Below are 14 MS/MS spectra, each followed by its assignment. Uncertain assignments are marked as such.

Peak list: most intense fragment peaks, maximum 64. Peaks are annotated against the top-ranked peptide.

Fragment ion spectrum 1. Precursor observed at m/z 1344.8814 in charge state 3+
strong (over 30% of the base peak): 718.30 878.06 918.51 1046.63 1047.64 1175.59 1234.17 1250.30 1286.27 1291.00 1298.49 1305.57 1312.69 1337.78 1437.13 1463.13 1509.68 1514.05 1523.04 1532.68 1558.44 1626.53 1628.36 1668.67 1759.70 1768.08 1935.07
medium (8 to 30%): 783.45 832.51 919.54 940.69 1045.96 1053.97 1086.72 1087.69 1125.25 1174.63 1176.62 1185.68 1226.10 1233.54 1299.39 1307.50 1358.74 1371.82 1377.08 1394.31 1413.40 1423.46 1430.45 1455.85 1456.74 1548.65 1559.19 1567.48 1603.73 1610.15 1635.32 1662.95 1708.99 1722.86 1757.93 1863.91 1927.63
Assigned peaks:
- y6, 718.30
- y8, 918.51
- y10, 1046.63
- y11, 1174.63
- y12, 1337.78
- y19++, 1053.97
- y24++, 1298.49
- y27++, 1455.85
- y30++, 1635.32
- b14, 1567.48
- b18, 1927.63
- b26++, 1430.45
- b28++, 1523.04
- b29++, 1558.44
- b33++, 1757.93
- b24-H3PO4++, 1250.30
- b33-H3PO4++, 1708.99
- b23-H2O++ or y23++, 1233.54
- parent-H3PO4+++, 1312.69
- y8 M+1, 919.54
- y10 M+1, 1047.64
Candidate peptides: {"GGS[Phospho]S[Phospho]DLSDEDEDAEDSSANIITDLVYQGASLQAQTDR": "very weak", "GGSS[Phospho]DLS[Phospho]DEDEDAEDSSANIITDLVYQGASLQAQTDR": "very weak", "GGS[Phospho]SDLS[Phospho]DEDEDAEDSSANIITDLVYQGASLQAQTDR": "very weak"}
Too few site-determining ions to place the modification firmly.

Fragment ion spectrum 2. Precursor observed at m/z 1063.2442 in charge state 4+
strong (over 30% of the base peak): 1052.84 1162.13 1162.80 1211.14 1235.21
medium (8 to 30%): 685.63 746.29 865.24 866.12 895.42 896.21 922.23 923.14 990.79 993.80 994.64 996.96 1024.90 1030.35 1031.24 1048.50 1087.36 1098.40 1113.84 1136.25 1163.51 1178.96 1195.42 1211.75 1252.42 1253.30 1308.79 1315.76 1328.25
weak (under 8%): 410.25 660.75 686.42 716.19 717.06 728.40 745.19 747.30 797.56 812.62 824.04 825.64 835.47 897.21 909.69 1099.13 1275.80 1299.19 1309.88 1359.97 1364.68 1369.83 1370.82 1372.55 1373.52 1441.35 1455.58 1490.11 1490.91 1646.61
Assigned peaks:
- y11, 1369.83
- y11++, 685.63
- y15++, 922.23
- y16++, 990.79
- y18++, 1113.84
- y21++, 1308.79
- y22++, 1372.55
- y24+++, 993.80
- y27++, 1646.61
- y29+++, 1178.96
- b19++, 1136.25
- b24++, 1441.35
- b31+++, 1235.21
- b4-H2O, 410.25
- y19++ or b20-H2O++, 1195.42
- y20++ or b21-H2O++, 1252.42
- y11 M+1, 1370.82
Candidate peptides: {"[Carbamyl]-ILSAC[Carbamidomethyl]EKNPTDAYQLNYDMHNPFDIC[Carbamidomethyl]AASYRPIYR": "very weak"}

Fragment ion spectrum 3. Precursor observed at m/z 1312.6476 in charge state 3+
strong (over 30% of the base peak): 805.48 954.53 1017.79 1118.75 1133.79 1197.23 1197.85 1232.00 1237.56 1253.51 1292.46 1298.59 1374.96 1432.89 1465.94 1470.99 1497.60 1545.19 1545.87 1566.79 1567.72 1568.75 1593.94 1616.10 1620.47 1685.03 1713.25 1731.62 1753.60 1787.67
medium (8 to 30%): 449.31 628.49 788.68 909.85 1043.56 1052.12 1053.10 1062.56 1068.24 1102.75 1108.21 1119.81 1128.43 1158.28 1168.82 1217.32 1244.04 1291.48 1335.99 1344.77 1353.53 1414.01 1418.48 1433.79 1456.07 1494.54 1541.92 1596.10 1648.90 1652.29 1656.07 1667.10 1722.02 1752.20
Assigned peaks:
- y9, 1118.75
- y10, 1232.00
- y12, 1465.94
- y13, 1593.94
- y14, 1722.02
- y17++, 1017.79
- y18++, 1068.24
- y21++, 1253.51
- y26++, 1566.79
- y27++, 1616.10
- y30+++, 1197.85
- b7, 805.48
- b19++, 1108.21
- b23++, 1353.53
- b9-H2O, 1043.56
- b30-H2O++, 1752.20
- a4, 449.31
- y9 M+1, 1119.81
Candidate peptides: {"SEEMQTVQQEQLLQETQALQQSFLSEK[Carbamyl]DSLLQR": "very weak"}

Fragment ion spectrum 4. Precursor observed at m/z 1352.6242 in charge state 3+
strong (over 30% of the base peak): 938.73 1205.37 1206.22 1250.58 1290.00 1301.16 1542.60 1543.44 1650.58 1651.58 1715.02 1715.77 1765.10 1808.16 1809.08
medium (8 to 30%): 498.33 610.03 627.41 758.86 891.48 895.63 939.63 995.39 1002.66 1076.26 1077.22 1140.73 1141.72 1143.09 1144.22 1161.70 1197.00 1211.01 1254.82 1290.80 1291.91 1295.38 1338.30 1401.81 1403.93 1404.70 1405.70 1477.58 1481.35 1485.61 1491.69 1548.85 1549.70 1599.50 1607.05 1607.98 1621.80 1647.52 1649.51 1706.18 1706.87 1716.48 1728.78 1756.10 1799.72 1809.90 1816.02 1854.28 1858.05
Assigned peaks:
- y4, 498.33
- y5, 627.41
- y11, 1401.81
- y15++, 938.73
- y16++, 1002.66
- y17++, 1076.26
- y18++, 1140.73
- y19++, 1205.37
- y20++, 1254.82
- y21++, 1290.00
- y23++, 1403.93
- y24++, 1485.61
- y25++, 1542.60
- y26++, 1607.05
- y27++, 1650.58
- y28++, 1715.02
- y30++, 1808.16
- b11, 1250.58
- b13, 1477.58
- b14, 1548.85
- b29++, 1715.77
- b14 M+1, 1549.70
Candidate peptides: {"[Carbamyl]-LGEVSVESENYVQAVEEFQSC[Carbamidomethyl]LNLQEQYLEAHDR": "moderate"}

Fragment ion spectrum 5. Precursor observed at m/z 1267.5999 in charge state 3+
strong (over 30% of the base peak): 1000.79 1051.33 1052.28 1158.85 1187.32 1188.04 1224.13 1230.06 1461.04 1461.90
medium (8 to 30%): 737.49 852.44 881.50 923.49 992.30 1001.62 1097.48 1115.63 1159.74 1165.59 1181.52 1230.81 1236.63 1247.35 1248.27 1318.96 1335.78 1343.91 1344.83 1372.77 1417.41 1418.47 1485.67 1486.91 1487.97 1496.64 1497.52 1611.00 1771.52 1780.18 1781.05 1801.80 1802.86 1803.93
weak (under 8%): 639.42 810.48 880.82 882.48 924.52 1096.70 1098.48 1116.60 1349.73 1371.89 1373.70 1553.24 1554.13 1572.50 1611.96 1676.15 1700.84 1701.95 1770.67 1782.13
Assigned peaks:
- y7, 737.49
- y8, 852.44
- y9, 923.49
- y12, 1165.59
- y13, 1236.63
- y14, 1349.73
- y20++, 1000.79
- y21++, 1051.33
- y23++, 1158.85
- y26++, 1343.91
- y27++, 1417.41
- y28++, 1461.04
- y29++, 1496.64
- y34++, 1780.18
- y34+++, 1187.32
- y35+++, 1230.06
- b7, 810.48
- b8, 881.50
- b12, 1372.77
- b13, 1485.67
- b15, 1700.84
- b16, 1801.80
- b24++, 1318.96
- b20++ or b10-H2O, 1097.48
- b8 M+1, 882.48
- y9 M+1, 924.52
- b12 M+1, 1373.70
- b15 M+1, 1701.95
- b16 M+1, 1802.86
Candidate peptides: {"[Carbamyl]-AQPLEDLASFQELSQTPGHTEELANGAADSFTSAPK": "moderate"}

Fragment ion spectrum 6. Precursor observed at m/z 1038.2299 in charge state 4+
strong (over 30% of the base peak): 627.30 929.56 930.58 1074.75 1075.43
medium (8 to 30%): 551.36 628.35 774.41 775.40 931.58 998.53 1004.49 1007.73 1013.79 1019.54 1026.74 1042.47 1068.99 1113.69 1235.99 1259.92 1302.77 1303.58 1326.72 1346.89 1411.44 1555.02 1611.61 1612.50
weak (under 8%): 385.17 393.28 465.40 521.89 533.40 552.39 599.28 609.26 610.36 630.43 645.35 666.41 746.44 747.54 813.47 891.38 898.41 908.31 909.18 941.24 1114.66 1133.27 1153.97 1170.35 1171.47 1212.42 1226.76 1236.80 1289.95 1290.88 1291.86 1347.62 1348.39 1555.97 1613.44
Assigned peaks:
- y6, 630.43
- y9, 929.56
- y9++, 465.40
- y10, 1042.47
- y10++, 521.89
- y11, 1113.69
- y25++, 1347.62
- b20++, 1026.74
- b21++, 1075.43
- b26++, 1346.89
- b27++, 1411.44
- b30++, 1555.02
- b31++, 1611.61
- b36+++, 1235.99
- b30-H3PO4+++, 1004.49
- b37-H3PO4+++, 1226.76
- parent-H3PO4++++, 1013.79
- y9 M+1, 930.58
- y11 M+1, 1114.66
Candidate peptides: {"TEAGAETRSPGKAEAES[Phospho]DALPDDTVIESEALPSDIAAEAR": "very weak", "TEAGAETRS[Phospho]PGKAEAESDALPDDTVIESEALPSDIAAEAR": "very weak", "TEAGAETRSPGKAEAESDALPDDT[Phospho]VIESEALPSDIAAEAR": "very weak", "T[Phospho]EAGAETRSPGKAEAESDALPDDTVIESEALPSDIAAEAR": "very weak"}
Too few site-determining ions to place the modification firmly.

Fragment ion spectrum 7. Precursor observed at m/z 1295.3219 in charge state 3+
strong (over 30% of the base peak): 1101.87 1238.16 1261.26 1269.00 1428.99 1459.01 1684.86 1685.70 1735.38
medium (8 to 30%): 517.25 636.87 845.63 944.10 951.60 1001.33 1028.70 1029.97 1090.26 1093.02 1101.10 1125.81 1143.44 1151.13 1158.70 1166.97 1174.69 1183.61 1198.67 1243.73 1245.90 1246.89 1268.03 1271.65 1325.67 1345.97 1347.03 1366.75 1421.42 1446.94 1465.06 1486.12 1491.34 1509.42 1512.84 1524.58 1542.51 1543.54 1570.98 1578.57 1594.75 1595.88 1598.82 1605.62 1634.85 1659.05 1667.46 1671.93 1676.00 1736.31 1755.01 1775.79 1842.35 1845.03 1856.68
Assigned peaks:
- y8, 845.63
- y10, 1029.97
- y13, 1345.97
- y14, 1459.01
- y18++, 944.10
- y21++, 1101.10
- y24++, 1271.65
- y27++, 1428.99
- b4, 517.25
- b9, 1028.70
- b14, 1570.98
- b23-H2O++, 1261.26
- b33-H2O++, 1775.79
- y11-H2O or b10-H2O, 1125.81
Candidate peptides: {"[Carbamyl]-MIQTPDADLDVTNIIQADEPTTLTTNALDLNSVLGK": "very weak"}

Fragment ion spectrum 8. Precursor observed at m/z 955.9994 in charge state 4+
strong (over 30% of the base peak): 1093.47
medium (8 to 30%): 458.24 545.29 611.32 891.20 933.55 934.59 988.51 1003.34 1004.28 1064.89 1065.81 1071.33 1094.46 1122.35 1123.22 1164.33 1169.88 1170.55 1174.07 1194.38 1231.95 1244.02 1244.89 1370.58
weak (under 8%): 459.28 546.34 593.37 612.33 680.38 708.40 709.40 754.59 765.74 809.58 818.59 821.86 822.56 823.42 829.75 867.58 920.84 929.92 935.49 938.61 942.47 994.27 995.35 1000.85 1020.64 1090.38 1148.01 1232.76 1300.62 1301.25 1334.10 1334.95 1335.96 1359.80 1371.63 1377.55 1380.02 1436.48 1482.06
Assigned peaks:
- y4, 458.24
- y5, 545.29
- y7, 822.56
- y33+++, 1169.88
- b8, 611.32
- b11, 933.55
- b20++, 1003.34
- b24++, 1194.38
- b25++, 1244.02
- b27++, 1335.96
- b8-H2O, 593.37
- a9, 680.38
- y20-H2O++ or y29+++, 1071.33
- y4 M+1, 459.28
- y5 M+1, 546.34
- b8 M+1, 612.33
- y7 M+1, 823.42
Candidate peptides: {"ATAAPAGAPPQPQDLEFTKLPN[Deamidated]GLVIASLENYSPVSR": "very weak", "ATAAPAGAPPQ[Deamidated]PQDLEFTKLPNGLVIASLENYSPVSR": "very weak", "ATAAPAGAPPQPQDLEFTKLPNGLVIASLEN[Deamidated]YSPVSR": "very weak", "ATAAPAGAPPQPQ[Deamidated]DLEFTKLPNGLVIASLENYSPVSR": "very weak"}
Too few site-determining ions to place the modification firmly.

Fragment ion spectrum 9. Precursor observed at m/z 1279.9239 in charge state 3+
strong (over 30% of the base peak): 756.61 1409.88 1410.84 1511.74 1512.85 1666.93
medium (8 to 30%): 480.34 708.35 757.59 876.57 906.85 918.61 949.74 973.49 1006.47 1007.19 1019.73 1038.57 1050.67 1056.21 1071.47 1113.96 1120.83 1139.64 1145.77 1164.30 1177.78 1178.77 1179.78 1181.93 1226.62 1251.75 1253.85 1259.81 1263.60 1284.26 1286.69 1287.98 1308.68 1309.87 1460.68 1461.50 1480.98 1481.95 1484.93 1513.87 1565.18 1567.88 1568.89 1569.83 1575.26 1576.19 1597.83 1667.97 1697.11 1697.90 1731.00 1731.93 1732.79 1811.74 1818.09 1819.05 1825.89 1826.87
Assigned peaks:
- y9, 1038.57
- y10, 1139.64
- y11, 1286.69
- y14, 1511.74
- y14++, 756.61
- y17++, 906.85
- y19++, 1007.19
- y23++, 1259.81
- y26++, 1409.88
- y27++, 1460.68
- b8, 918.61
- b9, 1019.73
- b14, 1597.83
- b16, 1825.89
- b21++, 1164.30
- b27++, 1480.98
- y20++ or b19++, 1071.47
- y14 M+1, 1512.85
- b16 M+1, 1826.87
Candidate peptides: {"IYEGQVEVTGDEYNVESIDGQ[Deamidated]PGAFTC[Carbamidomethyl]YLDAGLAR": "moderate", "IYEGQVEVTGDEYN[Deamidated]VESIDGQPGAFTC[Carbamidomethyl]YLDAGLAR": "very weak", "IYEGQVEVTGDEYNVESIDGQPGAFTC[Carbamidomethyl]YLDAGLAR at M+1": "very weak"}

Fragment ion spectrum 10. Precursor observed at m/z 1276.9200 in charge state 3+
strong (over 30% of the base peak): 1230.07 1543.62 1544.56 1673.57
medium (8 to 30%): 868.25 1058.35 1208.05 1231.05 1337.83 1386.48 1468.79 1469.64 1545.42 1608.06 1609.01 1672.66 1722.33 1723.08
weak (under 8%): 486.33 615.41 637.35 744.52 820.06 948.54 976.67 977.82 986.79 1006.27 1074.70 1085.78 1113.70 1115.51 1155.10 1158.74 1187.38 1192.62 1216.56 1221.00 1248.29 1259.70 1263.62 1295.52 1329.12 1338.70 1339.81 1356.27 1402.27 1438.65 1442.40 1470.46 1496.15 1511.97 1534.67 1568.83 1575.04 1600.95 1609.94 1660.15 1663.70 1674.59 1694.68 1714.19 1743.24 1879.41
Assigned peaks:
- y5, 637.35
- y14++, 868.25
- y16++, 976.67
- y17++, 1058.35
- y19++, 1208.05
- y25++, 1543.62
- y26++, 1608.06
- y27++, 1672.66
- b4, 486.33
- b5, 615.41
- b6, 744.52
- b28++, 1694.68
Candidate peptides: {"[Carbamyl]-VLMVEEPSMNLEWLYGC[Carbamidomethyl]PPPYHTFEEPVYMK": "very weak"}

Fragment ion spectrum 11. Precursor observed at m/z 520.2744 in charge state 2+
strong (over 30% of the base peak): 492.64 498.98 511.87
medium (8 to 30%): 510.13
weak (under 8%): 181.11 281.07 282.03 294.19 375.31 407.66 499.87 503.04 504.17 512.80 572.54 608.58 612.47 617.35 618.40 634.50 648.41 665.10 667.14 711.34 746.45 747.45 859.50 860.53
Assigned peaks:
- y7, 859.50
- b1, 181.11
- b2, 294.19
- y7 M+1, 860.53
Candidate peptides: {"[Carbamyl]-HLEEIVEK": "weak"}

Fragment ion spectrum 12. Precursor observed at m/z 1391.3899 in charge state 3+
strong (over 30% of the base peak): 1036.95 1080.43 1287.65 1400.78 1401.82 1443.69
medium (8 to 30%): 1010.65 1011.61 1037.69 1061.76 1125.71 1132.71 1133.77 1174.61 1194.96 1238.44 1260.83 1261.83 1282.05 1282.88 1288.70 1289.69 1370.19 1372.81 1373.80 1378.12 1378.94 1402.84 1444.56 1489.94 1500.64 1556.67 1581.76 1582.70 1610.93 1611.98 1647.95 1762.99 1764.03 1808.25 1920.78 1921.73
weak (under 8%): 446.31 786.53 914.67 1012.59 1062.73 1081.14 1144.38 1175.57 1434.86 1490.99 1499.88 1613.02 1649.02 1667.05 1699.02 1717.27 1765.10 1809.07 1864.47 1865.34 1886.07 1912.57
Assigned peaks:
- y4, 446.31
- y7, 786.53
- y8, 914.67
- y9, 1061.76
- y10, 1132.71
- y11, 1260.83
- y13, 1489.94
- y15, 1647.95
- y16, 1762.99
- y19++, 1036.95
- y20++, 1080.43
- y21++, 1144.38
- y22++, 1194.96
- y23++, 1238.44
- y24++, 1282.05
- y27++, 1443.69
- y28++, 1499.88
- y29++, 1581.76
- y32++, 1717.27
- b9, 1011.61
- b10, 1174.61
- b11, 1287.65
- b12, 1400.78
- b14, 1610.93
- b17, 1886.07
- b29++, 1556.67
- b35++, 1920.78
- a12, 1372.81
- b9 M+1, 1012.59
- y9 M+1, 1062.73
- y10 M+1, 1133.77
- b10 M+1, 1175.57
- y11 M+1, 1261.83
- b11 M+1, 1288.70
- b12 M+1, 1401.82
- b14 M+1, 1611.98
- y15 M+1, 1649.02
- y16 M+1, 1764.03
Candidate peptides: {"C[Pyro-carbamidomethyl]VRDPETGLYLLPLSSTQSPLVDSATQQAFQNLLLSVK": "moderate"}

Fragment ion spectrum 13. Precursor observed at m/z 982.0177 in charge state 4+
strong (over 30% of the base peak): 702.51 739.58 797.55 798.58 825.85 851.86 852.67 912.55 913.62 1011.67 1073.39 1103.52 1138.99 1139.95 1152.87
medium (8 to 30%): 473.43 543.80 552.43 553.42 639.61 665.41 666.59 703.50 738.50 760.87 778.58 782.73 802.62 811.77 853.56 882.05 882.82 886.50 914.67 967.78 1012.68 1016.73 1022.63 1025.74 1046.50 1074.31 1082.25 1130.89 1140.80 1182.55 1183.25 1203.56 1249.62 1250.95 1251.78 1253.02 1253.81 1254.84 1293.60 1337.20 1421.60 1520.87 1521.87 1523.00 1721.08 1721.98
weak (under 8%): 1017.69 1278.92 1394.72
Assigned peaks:
- y4, 473.43
- y7, 797.55
- y8, 912.55
- y9, 1011.67
- y11, 1253.81
- y15++, 825.85
- y20++, 1103.52
- y21++, 1152.87
- y22++, 1203.56
- b13, 1022.63
- b16, 1249.62
- b19, 1520.87
- b20++, 811.77
- b21, 1721.08
- b24++, 1025.74
- b25++, 1082.25
- b26++, 1138.99
- b27++, 1182.55
- b20-H2O++, 802.62
- b24-H2O++, 1016.73
- b25-H2O++, 1073.39
- y7 M+1, 798.58
- y8 M+1, 913.62
- y9 M+1, 1012.68
- y11 M+1, 1254.84
- b19 M+1, 1521.87
- b21 M+1, 1721.98
Candidate peptides: {"GGLGGGYGGASGMGGITAVTVNQSLLSPLVLEVDPNIQAVR": "strong"}
Calculated mass: 3924.0415 Da | Matched intensity: 54% | Bond coverage: 14 of 40 | Residues the ladder does not order: G1-M13, G14-I16, T17-V19, N22-S24, P28-V30, L31-E32, P35-I37, Q38-R41

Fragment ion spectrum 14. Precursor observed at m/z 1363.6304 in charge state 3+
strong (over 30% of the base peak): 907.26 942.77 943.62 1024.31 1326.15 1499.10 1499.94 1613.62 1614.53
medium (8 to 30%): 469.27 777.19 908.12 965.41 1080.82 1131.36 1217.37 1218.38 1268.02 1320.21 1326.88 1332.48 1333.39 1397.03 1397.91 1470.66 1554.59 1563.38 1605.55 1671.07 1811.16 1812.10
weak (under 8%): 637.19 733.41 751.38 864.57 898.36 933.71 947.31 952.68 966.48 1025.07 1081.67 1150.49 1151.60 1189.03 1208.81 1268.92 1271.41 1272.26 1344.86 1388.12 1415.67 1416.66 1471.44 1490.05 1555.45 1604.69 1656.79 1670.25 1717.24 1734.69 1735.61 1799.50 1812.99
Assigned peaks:
- y4, 469.27
- y8, 952.68
- y13++, 777.19
- y15++, 907.26
- y16++, 942.77
- y17++, 1024.31
- y19++, 1131.36
- y21++, 1217.37
- y22++, 1268.02
- y23++, 1332.48
- y24++, 1397.03
- y25++, 1470.66
- y26++, 1499.10
- y28++, 1613.62
- y30++, 1734.69
- y33+++, 1271.41
- b6, 751.38
- b7, 864.57
- b10, 1150.49
- b14, 1656.79
- b31++, 1811.16
- b8-H2O, 947.31
- b8 or b17++, 965.41
- y18++ or y9, 1080.82
- b10 M+1, 1151.60
Candidate peptides: {"[Carbamyl]-AYSQEEITQGFEETGDTLYAPYSTHFQLQNQPPQK": "strong"}
Calculated mass: 4087.8712 Da | Matched intensity: 54% | Bond coverage: 17 of 34 | Taxon: Homo sapiens | Residues the ladder does not order: A1-Y2, S3-E5, T8-Q9, G15-D16, T17-L18, P21-Y22, S23-Q27, L28-Q31, P32-K35

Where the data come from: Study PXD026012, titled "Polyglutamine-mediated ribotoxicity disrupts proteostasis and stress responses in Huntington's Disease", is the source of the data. The study covers Homo sapiens and Mus musculus. Proteins were proteolysed with trypsin. Low-resolution MS/MS; allow 0.5 m/z on fragment masses.